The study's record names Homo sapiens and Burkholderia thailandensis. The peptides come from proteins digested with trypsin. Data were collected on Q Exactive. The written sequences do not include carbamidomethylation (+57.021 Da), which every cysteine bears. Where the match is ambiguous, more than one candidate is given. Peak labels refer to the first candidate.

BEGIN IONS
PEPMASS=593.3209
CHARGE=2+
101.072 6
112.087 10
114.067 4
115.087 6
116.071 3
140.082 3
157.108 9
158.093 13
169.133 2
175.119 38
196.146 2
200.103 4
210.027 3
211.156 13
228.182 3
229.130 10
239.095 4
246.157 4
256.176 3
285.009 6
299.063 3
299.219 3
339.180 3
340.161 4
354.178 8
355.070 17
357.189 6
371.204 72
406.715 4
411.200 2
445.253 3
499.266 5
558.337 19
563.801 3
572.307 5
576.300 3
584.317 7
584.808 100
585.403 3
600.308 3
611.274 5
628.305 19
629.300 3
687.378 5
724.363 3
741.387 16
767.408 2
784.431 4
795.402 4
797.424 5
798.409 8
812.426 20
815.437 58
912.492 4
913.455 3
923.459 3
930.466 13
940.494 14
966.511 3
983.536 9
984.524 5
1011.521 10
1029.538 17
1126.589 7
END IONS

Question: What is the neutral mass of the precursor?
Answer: A neutral mass of 1184.627 Da follows from (m/z − 1.00728) × 2.

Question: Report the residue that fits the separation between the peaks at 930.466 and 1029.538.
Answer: Observed 99.072, residue mass 99.068, matched to valine (V).

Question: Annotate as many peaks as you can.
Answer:
| m/z | ion |
|---|---|
| 175.12 | y1+ +R |
| 246.16 | y2+ +A |
| 445.25 | y4+ +AQ |
| 558.34 | y5+ +L |
| 687.38 | y6+ +E |
| 815.44 | y7+ +Q |
| 930.47 | y8+ +D |
| 1029.54 | y9+ +V |
| 256.18 | b2+ +RV |
| 371.20 | b3+ +D |
| 499.27 | b4+ +Q |
| 628.31 | b5+ +E |
| 741.39 | b6+ +L |
| 812.43 | b7+ +A |
| 406.72 | b7++ |
| 940.49 | b8+ +Q |
| 1011.52 | b9+ +A |
| 157.11 | y1-H2O+ |
| 158.09 | y1-NH3+ |
| 229.13 | y2-NH3+ |
| 357.19 | y3-NH3+ |
| 797.42 | y7-H2O+ |
| 798.41 | y7-NH3+ |
| 354.18 | b3-NH3+ |
| 611.27 | b5-NH3+ |
| 724.36 | b6-NH3+ |
| 795.40 | b7-NH3+ |
| 923.46 | b8-NH3+ |
| 228.18 | a2+ |
| 600.31 | a5+ |
| 784.43 | a7+ |
| 912.49 | a8+ |
| 584.32 | parent-H2O++ |
| 584.81 | parent-NH3++ |
| 200.10 | int. AQ |
| 101.07 | Imm-Q |
| 112.09 | Imm-R-NH3 |

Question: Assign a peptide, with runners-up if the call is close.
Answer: RVDQELAQAR
Confidence: 99%

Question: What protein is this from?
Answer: ATP synthase subunit b (atpF, Q2STE5, Burkholderia thailandensis), residues 60 to 69.

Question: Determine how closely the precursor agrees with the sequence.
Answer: Taking 593.3204 as the calculated m/z, the error equals +0.9 ppm.